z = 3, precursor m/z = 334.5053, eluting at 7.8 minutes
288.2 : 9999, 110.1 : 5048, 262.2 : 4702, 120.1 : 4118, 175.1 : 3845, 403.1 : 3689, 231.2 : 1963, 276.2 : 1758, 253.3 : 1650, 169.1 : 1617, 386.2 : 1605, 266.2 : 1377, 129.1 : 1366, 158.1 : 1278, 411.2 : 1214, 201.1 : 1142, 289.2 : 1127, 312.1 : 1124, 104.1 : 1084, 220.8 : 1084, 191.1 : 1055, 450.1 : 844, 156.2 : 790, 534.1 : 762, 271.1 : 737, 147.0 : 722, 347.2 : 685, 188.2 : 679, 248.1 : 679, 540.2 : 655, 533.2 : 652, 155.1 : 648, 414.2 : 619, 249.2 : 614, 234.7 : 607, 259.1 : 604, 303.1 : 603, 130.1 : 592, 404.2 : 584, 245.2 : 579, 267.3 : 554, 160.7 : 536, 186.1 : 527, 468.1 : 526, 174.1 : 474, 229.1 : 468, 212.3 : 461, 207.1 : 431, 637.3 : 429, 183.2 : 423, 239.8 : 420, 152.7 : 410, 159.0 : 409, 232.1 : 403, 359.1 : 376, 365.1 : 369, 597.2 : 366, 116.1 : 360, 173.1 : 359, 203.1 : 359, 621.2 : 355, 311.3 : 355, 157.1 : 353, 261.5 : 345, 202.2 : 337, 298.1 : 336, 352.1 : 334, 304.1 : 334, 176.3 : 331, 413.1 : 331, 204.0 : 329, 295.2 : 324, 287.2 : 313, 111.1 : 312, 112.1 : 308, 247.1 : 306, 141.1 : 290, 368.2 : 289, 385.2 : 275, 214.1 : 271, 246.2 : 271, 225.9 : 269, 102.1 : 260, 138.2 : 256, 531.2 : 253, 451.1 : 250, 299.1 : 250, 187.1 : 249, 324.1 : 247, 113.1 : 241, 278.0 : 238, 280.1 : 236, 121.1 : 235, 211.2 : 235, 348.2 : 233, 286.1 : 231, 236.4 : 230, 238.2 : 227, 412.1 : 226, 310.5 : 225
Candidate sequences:
1. HKVCMDLR	99%
Chemical formula: C41H72N14O11S2
Mass error: -0.6 ppm
Matched intensity: 34%
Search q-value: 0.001
Protein's organism: Homo sapiens
Fragment annotation:
175.1	y(1)+
288.2	y(2)+
403.1	y(3)+
637.3	y(5)+
266.2	b(2)+
158.1	y(1)-NH3+
386.2	y(3)-NH3+
104.1	M immonium
110.1	H immonium
404.2	y(3)+ isotope

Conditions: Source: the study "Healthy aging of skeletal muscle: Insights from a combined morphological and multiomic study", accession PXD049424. The origin of the sample is Homo sapiens. Sample details: material: skeletal muscle biopsy; clinical group: healthy (no neuromuscular disorder); extract: whole tissue protein lysate, tryptic digest. The digesting enzyme was trypsin. Instrument: Orbitrap Fusion Lumos; fragmentation: HCD. Fragment m/z values are accurate only to about 0.5.